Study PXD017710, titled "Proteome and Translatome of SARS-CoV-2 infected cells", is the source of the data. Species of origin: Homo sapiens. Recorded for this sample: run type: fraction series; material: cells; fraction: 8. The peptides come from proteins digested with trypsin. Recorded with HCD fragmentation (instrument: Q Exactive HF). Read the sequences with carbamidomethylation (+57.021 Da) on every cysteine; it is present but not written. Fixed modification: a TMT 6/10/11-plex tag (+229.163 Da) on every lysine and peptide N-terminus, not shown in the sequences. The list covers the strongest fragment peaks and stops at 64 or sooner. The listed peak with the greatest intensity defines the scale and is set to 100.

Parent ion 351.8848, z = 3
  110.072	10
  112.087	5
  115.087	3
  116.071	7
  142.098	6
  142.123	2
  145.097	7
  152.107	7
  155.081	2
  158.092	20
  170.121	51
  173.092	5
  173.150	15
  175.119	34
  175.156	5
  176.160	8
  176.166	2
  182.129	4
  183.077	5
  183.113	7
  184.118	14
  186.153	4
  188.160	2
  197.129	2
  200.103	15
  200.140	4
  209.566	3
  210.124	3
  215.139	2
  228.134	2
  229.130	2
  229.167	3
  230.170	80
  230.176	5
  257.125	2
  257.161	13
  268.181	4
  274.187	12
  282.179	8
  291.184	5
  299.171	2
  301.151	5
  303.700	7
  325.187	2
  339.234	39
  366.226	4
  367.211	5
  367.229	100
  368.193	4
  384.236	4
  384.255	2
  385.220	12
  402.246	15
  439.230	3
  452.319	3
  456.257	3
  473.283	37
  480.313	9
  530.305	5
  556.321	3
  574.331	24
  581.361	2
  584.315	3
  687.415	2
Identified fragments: 175.119 [y1] | 274.187 [y2] | 402.246 [y3] | 473.283 [y4] | 574.331 [y5] | 687.415 [y6] | 367.229 [b1] | 184.118 [b1 2+] | 480.313 [b2] | 581.361 [b3] | 291.184 [b3 2+] | 158.092 [y1-NH3] | 257.161 [y2-NH3] | 384.236 [y3-H2O] | 385.220 [y3-NH3] | 456.257 [y4-NH3] | 556.321 [y5-H2O] | 282.179 [b3-H2O 2+] | 339.234 [a1] | 452.319 [a2] | 145.097 [int(TA-CO)] | 155.081 [int(TA-H2O)] | 173.092 [int(TA)] | 197.129 [int(LT-H2O)] | 200.103 [int(AQ)] | 200.140 [int(QV-CO)] | 215.139 [int(LT)] | 228.134 [int(QV)] | 299.171 [int(AQV)] | 301.151 [int(TAQ)] | 110.072 [immonium H] | 112.087 [immonium R-NH3] | 230.170 [intact tag]
Leading candidate: HLTAQVR
Chance of being right: 99%
Mods: only the fixed ones; Precursor mass error: +3.0 ppm; Matched intensity: 73%; Bonds covered: 6 of 6; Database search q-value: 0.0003; Protein: Nuclear mitotic apparatus protein 1 (NUMA1, Q14980)